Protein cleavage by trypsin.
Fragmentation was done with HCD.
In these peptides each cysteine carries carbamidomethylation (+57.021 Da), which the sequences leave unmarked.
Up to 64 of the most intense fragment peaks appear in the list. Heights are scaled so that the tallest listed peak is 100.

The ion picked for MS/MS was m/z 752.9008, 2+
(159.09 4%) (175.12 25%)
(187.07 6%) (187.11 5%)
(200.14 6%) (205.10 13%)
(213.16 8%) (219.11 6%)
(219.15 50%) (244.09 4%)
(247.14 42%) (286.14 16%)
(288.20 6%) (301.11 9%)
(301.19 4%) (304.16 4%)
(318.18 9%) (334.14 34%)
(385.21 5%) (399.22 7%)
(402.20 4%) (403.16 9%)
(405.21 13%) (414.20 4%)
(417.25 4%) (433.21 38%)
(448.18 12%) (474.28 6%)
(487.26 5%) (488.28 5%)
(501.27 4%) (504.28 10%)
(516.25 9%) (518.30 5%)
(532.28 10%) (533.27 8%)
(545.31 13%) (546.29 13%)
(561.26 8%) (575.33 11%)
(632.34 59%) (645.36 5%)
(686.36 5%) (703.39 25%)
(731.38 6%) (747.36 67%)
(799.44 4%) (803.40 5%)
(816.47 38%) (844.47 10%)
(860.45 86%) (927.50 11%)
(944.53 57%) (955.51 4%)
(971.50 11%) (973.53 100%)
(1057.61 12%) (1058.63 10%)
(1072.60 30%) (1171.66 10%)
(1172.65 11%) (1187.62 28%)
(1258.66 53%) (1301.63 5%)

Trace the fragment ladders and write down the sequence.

For the precursor at m/z 752.9008 in charge state 2+, the neutral mass is 1503.787 Da.

From a start of water plus a proton (19.018), the y ions read from the C-terminal end:
y1 175.12: +156.10 = R
y2 304.16: +129.04 = E
y3 417.25: +113.09 = L/I
y4 488.28: +71.03 = A
y5 545.31: +57.03 = G
y6 632.34: +87.03 = S
y7 747.36: +115.02 = D
y8 860.45: +113.09 = L/I
y9 973.53: +113.08 = L/I
y10 1072.60: +99.07 = V
y11 1187.62: +115.02 = D
y12 1258.66: +71.04 = A
What remains between the final y ion and the whole peptide (MH+)? 246.13 = a mass that would fit F + V

Series: b; read from: N-terminus; start: a proton (1.007):
b2 247.14: +246.13 = a mass that would fit F + V
b3 318.18: +71.04 = A
b4 433.21: +115.03 = D
b5 532.28: +99.07 = V
b6 645.36: +113.08 = L/I

Result: [gap 246.13]ADVLLDSGALER, incomplete where a mass is shown. Leu and Ile weigh the same, so both are written L.

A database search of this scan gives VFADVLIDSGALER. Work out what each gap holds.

The gap of 246.13 is VF, calculated 246.137.
Whole peptide: calculated 1503.793 Da, measured 1503.787.

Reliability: 99%
Marked peaks: y1 at 175.12; internal AD at 187.07; internal VL at 213.16; internal FA at 219.11; a2 at 219.15; b2 at 247.14; internal ADV at 286.14; y2 at 304.16; b3 at 318.18; internal FAD at 334.14; internal ADVL at 399.22; a4 at 405.21; y3 at 417.25; b4 at 433.21; y4 at 488.28; a5 at 504.28; b5 at 532.28; y5 at 545.31; y6 at 632.34; b6 at 645.36; y7 at 747.36; y8 at 860.45; y9 at 973.53; y10 at 1072.60; y11 at 1187.62; y12 at 1258.66
Probable co-eluting peptide: REQFLGLIGGESPAWEEALR, 3+, precursor 753.39. Ions: y2 at 288.20; b6 at 731.38; y6 at 803.40; b7 at 844.47; y8 at 971.50